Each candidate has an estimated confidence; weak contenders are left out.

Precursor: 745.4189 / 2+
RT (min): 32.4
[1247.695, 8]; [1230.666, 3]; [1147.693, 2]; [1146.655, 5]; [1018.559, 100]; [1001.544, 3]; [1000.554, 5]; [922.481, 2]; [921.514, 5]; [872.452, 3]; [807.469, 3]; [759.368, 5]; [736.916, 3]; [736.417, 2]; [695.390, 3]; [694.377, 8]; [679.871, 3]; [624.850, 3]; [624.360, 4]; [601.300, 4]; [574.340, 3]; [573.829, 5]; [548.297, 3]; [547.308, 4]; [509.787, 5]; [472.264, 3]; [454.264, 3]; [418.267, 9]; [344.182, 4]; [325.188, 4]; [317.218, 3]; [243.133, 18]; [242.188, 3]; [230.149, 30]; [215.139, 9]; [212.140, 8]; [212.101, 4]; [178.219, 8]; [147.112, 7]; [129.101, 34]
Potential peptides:
  LETKPNIFETGIK (firm, 99%)
Modified residues: none; Formula: C68H112N16O21; Monoisotopic mass: 1488.8188 Da; Error: +3.0 ppm; Bond coverage: 10 of 12; Measured neutral mass: 1488.823 Da
Assigned peaks: y1 147.112; y3 317.218; y4 418.267; y5 547.308; y6 694.377; y7 807.469; y8 921.514; y9 1018.559; y9^2 509.787; y10 1146.655; y10^2 573.829; y11 1247.695; y11^2 624.360; b2 243.133; b3 344.182; b8^2 472.264; y1-H2O 129.101; y2-H2O 242.188; y9-H2O 1000.554; y9-NH3 1001.544; y11-NH3 1230.666; y12-H2O^2 679.871; b4-H2O 454.264; a2 215.139; p-H2O^2 736.417; p-NH3^2 736.916; internal PN 212.101; internal TK-H2O 212.140; internal TK 230.149; internal PNI 325.188; internal PNIFE 601.300

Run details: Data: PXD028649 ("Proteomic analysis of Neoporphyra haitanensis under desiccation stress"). This one is from Pyropia haitanensis. Recorded for this sample: material: thalli; treatment: hydrated (control). Digestion of the proteins employed trypsin. Instrument = Orbitrap Fusion Lumos; fragmentation = HCD.